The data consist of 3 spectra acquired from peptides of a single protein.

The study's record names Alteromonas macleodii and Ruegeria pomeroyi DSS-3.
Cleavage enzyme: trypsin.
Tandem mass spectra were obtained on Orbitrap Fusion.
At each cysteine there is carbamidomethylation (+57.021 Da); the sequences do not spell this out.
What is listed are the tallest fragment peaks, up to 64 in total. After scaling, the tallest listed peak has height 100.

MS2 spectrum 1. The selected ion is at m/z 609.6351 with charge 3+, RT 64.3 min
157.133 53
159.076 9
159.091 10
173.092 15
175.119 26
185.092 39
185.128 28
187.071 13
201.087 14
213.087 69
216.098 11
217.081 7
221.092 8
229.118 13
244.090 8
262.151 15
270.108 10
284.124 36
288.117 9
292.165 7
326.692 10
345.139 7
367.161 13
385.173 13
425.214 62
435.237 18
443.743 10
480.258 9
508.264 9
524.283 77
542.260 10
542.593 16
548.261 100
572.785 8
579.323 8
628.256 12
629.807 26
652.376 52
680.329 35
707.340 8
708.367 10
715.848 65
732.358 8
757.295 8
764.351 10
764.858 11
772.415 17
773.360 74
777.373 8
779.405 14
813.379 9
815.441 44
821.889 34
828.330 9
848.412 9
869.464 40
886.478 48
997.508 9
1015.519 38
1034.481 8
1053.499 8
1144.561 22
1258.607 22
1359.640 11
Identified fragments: y1 (175.119) | y2 (262.151) | y3 (425.214) | y4 (524.283) | y5 (652.376) | y5++ (326.692) | y6 (815.441) | y7 (886.478) | y7++ (443.743) | y8 (1015.519) | y8++ (508.264) | y9 (1144.561) | y9++ (572.785) | y10 (1258.607) | y10++ (629.807) | y11 (1359.640) | y11++ (680.329) | y12++ (715.848) | y13++ (773.360) | y14++ (821.889) | y14+++ (548.261) | b2 (185.128) | y8-H2O (997.508) | y12-NH3++ (707.340) | y13-H2O++ (764.351) | y14-NH3++ (813.379) | a2 (157.133) | int(DA-CO) (159.076) | int(AT) (173.092) | int(PD-CO) (185.092) | int(DA) (187.071) | int(EA) (201.087) | int(PD) (213.087) | int(TN) (216.098) | int(NE) (244.090) | int(DAT-H2O) (270.108) | int(APD) (284.124) | int(DAT) (288.117) | int(YK) (292.165) | int(TNE) (345.139) | int(PDAT) (385.173) | int(PDATNE) (628.256) | y13-H2O++ iso1 (764.858)
Leading candidate: LAPDATNEEAYKVYSR
Confidence: near certain, 99%

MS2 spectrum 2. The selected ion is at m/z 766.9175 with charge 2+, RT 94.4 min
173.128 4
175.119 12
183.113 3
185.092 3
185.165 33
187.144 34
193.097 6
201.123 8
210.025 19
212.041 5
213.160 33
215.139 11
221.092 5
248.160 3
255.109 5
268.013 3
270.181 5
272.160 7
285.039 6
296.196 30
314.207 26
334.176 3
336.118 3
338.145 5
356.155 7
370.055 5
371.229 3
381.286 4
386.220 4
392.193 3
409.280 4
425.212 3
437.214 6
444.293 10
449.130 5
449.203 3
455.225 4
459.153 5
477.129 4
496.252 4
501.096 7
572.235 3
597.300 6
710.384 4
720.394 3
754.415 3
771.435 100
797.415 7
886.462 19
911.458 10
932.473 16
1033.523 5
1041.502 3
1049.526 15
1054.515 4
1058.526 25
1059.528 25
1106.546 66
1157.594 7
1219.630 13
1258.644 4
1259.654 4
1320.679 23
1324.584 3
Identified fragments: y1 (175.119) | y4 (444.293) | y7 (771.435) | y7++ (386.220) | y8 (886.462) | y9 (1049.526) | y10 (1106.546) | y11 (1219.630) | y12 (1320.679) | b2 (213.160) | b3 (314.207) | y7-NH3 (754.415) | b3-H2O (296.196) | b4-H2O (409.280) | a2 (185.165) | int(VT-CO) (173.128) | int(VT-H2O) (183.113) | int(TI-CO) (187.144) | int(GY-CO) (193.097) | int(VT) (201.123) | int(TI) (215.139) | int(GY) (221.092) | int(GVI) (270.181) | int(TIG) (272.160) | int(IGY) (334.176) | int(GYD) (336.118) | int(VTIG) (371.229) | int(IGYD) (449.203)
Leading candidate: IVTIGYDPTEGVIR
Confidence: near certain, 99%
Likely interfering peptide: GGGTTVFNSLTASYR (2+), giving y3 (425.212) | y4 (496.252) | y5 (597.300) | y6 (710.384) | y7 (797.415) | y8 (911.458) | y9 (1058.526) | y10 (1157.594) | y11 (1258.644)

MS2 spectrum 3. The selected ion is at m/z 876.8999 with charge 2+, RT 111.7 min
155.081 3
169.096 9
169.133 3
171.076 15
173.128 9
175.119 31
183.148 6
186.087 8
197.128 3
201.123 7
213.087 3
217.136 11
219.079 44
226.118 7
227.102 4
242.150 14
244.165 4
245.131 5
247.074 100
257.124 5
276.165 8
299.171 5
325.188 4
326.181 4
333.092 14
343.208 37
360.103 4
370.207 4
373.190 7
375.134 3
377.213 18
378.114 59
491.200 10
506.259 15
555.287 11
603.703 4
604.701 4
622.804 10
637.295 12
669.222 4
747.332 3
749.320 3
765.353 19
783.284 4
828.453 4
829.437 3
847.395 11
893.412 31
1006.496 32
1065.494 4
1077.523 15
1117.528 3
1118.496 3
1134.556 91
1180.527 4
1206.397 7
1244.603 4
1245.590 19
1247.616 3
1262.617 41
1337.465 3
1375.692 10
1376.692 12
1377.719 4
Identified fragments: y1 (175.119) | y2 (276.165) | y3 (377.213) | y4 (506.259) | y5 (637.295) | y6 (765.353) | y7 (893.412) | y8 (1006.496) | y10 (1134.556) | y11 (1262.617) | y12 (1375.692) | b2 (247.074) | b3 (378.114) | b4 (491.200) | y10-NH3 (1117.528) | y11-H2O (1244.603) | y11-NH3 (1245.590) | y11-H2O++ (622.804) | b3-H2O (360.103) | a2 (219.079) | int(QG) (186.087) | int(ML-CO) (217.136) | int(LQ) (242.150) | int(ML) (245.131) | int(QQ) (257.124) | int(LQG) (299.171) | int(LQQ) (370.207) | int(MLQ) (373.190) | y12 iso1 (1376.692)
Leading candidate: DMMLQGALQQMETTR
Confidence: very likely, 90%

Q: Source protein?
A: Capsular polysaccharide export inner-membrane protein, BexC/CtrB/KpsE family (kpsE, Q5LUV4, Ruegeria pomeroyi).

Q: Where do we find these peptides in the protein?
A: LAPDATNEEAYKVYSR (132-147), IVTIGYDPTEGVIR (148-161), DMMLQGALQQMETTR (320-334).

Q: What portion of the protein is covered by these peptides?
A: Residue count: 45 covered of 392 total (11%).